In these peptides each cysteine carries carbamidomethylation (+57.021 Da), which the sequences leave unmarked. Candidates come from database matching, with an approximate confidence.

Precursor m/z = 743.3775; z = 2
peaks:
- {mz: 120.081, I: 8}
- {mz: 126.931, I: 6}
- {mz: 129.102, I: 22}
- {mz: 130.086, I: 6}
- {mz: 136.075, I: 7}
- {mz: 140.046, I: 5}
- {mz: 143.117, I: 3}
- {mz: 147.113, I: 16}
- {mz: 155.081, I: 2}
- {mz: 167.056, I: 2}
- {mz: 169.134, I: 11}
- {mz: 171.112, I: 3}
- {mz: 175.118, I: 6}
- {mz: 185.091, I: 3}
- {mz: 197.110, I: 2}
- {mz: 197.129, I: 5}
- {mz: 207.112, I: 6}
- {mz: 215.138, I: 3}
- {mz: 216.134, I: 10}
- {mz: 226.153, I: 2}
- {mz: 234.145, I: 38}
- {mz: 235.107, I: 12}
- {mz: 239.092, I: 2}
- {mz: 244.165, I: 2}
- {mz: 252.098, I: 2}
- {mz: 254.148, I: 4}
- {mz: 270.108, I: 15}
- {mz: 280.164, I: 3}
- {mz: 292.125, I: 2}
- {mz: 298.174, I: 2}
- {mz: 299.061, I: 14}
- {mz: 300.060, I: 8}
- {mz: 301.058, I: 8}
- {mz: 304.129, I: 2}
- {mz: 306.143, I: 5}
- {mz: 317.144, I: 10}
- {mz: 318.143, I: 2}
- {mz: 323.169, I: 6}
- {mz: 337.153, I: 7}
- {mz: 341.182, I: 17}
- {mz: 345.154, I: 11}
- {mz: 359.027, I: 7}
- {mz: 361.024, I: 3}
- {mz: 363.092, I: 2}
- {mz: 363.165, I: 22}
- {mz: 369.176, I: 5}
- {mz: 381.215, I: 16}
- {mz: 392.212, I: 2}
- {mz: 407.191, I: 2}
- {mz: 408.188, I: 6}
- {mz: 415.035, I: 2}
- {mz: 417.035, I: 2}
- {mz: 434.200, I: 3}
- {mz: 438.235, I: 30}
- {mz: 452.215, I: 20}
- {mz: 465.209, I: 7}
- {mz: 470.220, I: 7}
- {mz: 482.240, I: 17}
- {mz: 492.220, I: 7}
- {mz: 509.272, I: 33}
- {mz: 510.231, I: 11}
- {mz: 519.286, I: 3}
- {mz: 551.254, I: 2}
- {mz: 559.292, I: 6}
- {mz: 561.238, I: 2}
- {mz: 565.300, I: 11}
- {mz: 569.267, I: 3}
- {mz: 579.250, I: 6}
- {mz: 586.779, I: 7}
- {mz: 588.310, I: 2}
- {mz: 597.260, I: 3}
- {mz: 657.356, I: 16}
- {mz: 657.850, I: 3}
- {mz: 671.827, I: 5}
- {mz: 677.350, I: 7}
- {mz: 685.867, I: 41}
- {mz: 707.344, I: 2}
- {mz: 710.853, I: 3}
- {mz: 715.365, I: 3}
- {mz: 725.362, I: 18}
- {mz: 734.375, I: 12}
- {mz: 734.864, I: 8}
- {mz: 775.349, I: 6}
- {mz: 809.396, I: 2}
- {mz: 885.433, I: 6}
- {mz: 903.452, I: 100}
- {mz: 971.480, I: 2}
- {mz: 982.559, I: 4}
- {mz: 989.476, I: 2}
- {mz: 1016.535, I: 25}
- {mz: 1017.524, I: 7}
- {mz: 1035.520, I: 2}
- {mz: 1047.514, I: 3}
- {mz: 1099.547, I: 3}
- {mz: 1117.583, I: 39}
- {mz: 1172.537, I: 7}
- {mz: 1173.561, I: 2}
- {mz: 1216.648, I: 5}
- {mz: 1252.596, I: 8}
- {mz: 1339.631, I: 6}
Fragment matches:
147.11	y1
234.15	y2
392.21	y4
677.35	y6
903.45	y8
1016.54	y9
1117.58	y10
559.29	y10++
1216.65	y11
657.36	y12++
685.87	y13++
270.11	b3
369.18	b4
470.22	b5
809.40	b8
1252.60	b12
1339.63	b13
129.10	y1-H2O
130.09	y1-NH3
216.13	y2-H2O
885.43	y8-H2O
252.10	b3-H2O
452.22	b5-H2O
565.30	b6-H2O
341.18	a4
734.38	precursor-H2O++
734.86	precursor-NH3++
155.08	GP internal
169.13	PV-CO internal
197.13	PV internal
215.14	TI internal
254.15	GPV internal
280.16	PVT-H2O internal
298.17	PVT internal
Candidates, best first:
  DGPVTIPERESASK | 0.90
Formula: C62H104N18O24; Matched intensity: 54%; Cleavages seen: 10 of 13; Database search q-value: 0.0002; Order not fixed by the main ion series: P7-E8, R9-E10, S11-A12

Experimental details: Proteins were cut into peptides with trypsin. Fragmentation used: HCD.